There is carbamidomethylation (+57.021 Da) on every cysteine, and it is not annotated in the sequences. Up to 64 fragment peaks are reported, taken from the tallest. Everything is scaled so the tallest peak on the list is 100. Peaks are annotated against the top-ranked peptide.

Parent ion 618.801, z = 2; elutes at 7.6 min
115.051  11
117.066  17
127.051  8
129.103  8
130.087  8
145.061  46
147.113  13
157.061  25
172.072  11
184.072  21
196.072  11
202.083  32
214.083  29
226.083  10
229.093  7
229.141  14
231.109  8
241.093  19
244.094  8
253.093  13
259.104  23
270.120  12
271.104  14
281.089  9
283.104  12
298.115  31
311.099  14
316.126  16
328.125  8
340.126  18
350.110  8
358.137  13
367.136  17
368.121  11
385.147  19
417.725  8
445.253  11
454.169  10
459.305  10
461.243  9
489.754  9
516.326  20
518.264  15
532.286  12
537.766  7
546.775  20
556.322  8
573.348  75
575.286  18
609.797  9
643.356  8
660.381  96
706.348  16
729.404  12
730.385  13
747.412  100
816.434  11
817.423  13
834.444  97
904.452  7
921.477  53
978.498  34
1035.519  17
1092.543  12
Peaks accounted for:
m/z 147.113: y1+
m/z 459.305: y4+
m/z 516.326: y5+
m/z 573.348: y6+
m/z 660.381: y7+
m/z 747.412: y8+
m/z 834.444: y9+
m/z 417.725: y9++
m/z 921.477: y10+
m/z 461.243: y10++
m/z 978.498: y11+
m/z 489.754: y11++
m/z 1035.519: y12+
m/z 518.264: y12++
m/z 1092.543: y13+
m/z 546.775: y13++
m/z 575.286: y14++
m/z 145.061: b2+
m/z 202.083: b3+
m/z 259.104: b4+
m/z 316.126: b5+
m/z 129.103: y1-H2O+
m/z 130.087: y1-NH3+
m/z 556.322: y6-NH3+
m/z 643.356: y7-NH3+
m/z 729.404: y8-H2O+
m/z 730.385: y8-NH3+
m/z 816.434: y9-H2O+
m/z 817.423: y9-NH3+
m/z 904.452: y10-NH3+
m/z 537.766: y13-H2O++
m/z 127.051: b2-H2O+
m/z 184.072: b3-H2O+
m/z 241.093: b4-H2O+
m/z 298.115: b5-H2O+
m/z 385.147: b6-H2O+
m/z 117.066: a2+
m/z 231.109: a4+
m/z 609.797: prec-H2O++
m/z 115.051: internal-GG
m/z 172.072: internal-GGG
m/z 229.093: internal-GGGG
Matches:
- SGGGGSSSSGGGRVK (0.99)
PTMs: none; Bond coverage: 12 of 14; Protein: Transcriptional repressor protein YY1 (YY1, P25490); Position in protein: 159-173; Precursor neutral mass: 1235.587 Da

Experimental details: The sample material stems from Homo sapiens. The sample: material: cells; method: Q Exactive LC-MS/MS. Fragment ions were generated by HCD.